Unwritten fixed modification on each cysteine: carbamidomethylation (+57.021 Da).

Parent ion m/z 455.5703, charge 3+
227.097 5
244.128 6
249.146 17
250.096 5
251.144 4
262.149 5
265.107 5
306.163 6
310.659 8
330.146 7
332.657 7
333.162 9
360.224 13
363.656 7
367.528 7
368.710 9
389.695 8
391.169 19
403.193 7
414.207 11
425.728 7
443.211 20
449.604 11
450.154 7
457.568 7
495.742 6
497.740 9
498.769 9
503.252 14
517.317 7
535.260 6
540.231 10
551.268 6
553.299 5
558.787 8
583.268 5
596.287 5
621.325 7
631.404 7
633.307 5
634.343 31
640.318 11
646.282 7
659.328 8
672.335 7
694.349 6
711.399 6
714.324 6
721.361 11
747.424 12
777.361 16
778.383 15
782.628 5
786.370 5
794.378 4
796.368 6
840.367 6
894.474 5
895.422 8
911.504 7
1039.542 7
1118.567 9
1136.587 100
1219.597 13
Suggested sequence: EVPEYLHHVNK
Posterior probability: 0.99
Molecular formula: C62H93N17O18
Precursor mass error: +0.5 ppm
Share of listed intensity explained: 33%
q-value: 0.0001
Source protein: Cullin-4B (CUL4B, Q13620)
Taxon: Homo sapiens
Measured neutral mass: 1363.689 Da
Order taken from the database: E1-V2, E4-Y5, V9-K11
Labelled peaks: 244.128 [y2-NH3], 249.146 [y4(2+)], 360.224 [y3], 503.252 [int. PEYL], 634.343 [y5], 747.424 [y6], 1039.542 [y8], 1118.567 [y9-H2O], 1136.587 [y9]

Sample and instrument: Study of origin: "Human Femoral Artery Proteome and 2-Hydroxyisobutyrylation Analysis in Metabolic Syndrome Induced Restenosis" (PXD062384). Sample organism: Homo sapiens. The protease here was trypsin. The measurements were made on timsTOF Pro. Fragments with a clear isotope pattern were recalculated as singly charged ions.